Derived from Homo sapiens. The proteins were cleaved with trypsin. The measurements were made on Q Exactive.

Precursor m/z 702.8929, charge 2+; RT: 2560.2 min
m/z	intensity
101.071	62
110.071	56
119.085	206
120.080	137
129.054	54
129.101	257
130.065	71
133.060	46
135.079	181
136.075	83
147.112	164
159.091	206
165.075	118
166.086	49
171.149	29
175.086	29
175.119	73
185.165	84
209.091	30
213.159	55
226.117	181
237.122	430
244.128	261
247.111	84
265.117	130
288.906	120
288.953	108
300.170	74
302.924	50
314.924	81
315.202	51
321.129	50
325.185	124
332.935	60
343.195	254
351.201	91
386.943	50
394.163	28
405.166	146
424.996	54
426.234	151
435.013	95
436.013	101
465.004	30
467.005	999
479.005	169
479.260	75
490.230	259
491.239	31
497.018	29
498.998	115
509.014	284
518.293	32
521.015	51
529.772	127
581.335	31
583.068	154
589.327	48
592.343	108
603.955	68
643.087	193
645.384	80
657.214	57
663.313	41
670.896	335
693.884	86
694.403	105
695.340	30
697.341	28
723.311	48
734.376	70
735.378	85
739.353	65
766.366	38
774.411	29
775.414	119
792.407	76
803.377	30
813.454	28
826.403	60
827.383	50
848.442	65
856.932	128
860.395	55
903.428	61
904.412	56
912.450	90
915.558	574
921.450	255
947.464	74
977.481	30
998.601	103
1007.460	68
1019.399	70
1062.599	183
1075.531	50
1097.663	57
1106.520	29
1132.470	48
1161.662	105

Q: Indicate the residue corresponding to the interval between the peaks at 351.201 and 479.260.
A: Subtraction gives 128.059, which matches the residue mass of glutamine (Q) (128.059).

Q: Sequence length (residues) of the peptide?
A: A total of 12 residues.

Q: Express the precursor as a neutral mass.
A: That works out to 1403.771 Da: (m/z − 1.00728) × 2.

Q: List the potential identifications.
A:
1) DKVM[+15.9949]PLIIQGFK [99%]

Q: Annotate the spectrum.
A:
m/z 101.071: immonium Q
m/z 120.080: immonium F
m/z 129.101: y1-H2O
m/z 147.112: y1
m/z 226.117: b2-H2O
m/z 244.128: b2
m/z 315.202: a3
m/z 325.185: b3-H2O
m/z 343.195: b3
m/z 351.201: y3
m/z 426.234: b4-CH4SO
m/z 479.260: y4
m/z 490.230: b4
m/z 581.335: y10²⁺
m/z 592.343: y5
m/z 645.384: y11²⁺
m/z 670.896: prec-CH4SO²⁺
m/z 693.884: prec-H2O²⁺
m/z 813.454: b7
m/z 915.558: y8
m/z 998.601: y9-CH4SO
m/z 1062.599: y9
m/z 1097.663: y10-CH4SO
m/z 1161.662: y10

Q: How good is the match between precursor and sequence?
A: Compared with the calculated m/z (702.8996), the error amounts to -9.5 ppm.